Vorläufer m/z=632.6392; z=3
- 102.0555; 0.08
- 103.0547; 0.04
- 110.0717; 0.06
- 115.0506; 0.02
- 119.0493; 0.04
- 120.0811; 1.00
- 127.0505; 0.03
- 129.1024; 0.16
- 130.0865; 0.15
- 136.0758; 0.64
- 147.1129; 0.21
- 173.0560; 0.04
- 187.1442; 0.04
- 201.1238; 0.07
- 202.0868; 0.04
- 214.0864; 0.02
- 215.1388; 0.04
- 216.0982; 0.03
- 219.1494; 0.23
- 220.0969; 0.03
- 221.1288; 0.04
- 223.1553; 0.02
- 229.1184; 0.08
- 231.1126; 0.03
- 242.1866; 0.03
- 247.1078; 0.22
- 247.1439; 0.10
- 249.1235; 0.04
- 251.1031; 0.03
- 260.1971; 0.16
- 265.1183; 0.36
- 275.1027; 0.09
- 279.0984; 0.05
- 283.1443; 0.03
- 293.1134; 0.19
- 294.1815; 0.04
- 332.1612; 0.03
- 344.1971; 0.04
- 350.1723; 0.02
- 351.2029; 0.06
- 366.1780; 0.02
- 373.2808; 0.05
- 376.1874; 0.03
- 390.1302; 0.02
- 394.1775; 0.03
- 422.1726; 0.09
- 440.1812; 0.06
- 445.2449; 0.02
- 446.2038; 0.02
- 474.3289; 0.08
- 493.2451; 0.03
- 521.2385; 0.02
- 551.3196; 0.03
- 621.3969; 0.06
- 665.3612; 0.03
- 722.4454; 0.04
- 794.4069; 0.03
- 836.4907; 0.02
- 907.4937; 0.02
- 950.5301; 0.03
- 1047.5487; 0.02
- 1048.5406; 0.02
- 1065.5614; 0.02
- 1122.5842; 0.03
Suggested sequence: EYFVEYDGGNTFTILK
P(correct): 0.99
Modifications: none; Mass error: -1.6 ppm; Explained intensity: 83%; Bonds covered: 11 of 15; Specificity: one end was not made by the enzyme
What each peak is: 120.0811 is imm(F) | 136.0758 is imm(Y) | 265.1183 is a2 | 219.1494 is internal FV-28 | 147.1129 is y1 | 293.1134 is b2 | 260.1971 is y2 | 129.1024 is y1-18 | 130.0865 is y1-17 | 247.1439 is internal FV | 275.1027 is b2-18 | 422.1726 is b3-18 | 229.1184 is internal VE | 102.0555 is a1 | 474.3289 is y4 | 201.1238 is internal VE-28 | 440.1812 is b3 | 621.3969 is y5 | 373.2808 is y3 | 279.0984 is internal YD | 187.1442 is y3(2+) | 249.1235 is internal TF | 722.4454 is y6 | 173.0560 is internal DG | 221.1288 is internal TF-28 | 215.1388 is internal TI | 231.1126 is internal TF-18 | 242.1866 is y2-18 | 216.0982 is internal NT | 332.1612 is internal TFT-18 | 376.1874 is internal FVE | 950.5301 is y9 | 251.1031 is internal YD-28 | 1048.5406 is y10-17 | 836.4907 is y7 | 1065.5614 is y10 | 350.1723 is internal TFT | 521.2385 is b4-18 | 1047.5487 is y10-18 | 115.0506 is internal GG

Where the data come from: Source organism: Rattus norvegicus. Experimental condition: method: nanoLC-MS/MS, data-dependent acquisition, label-free. Proteolysis was carried out with trypsin.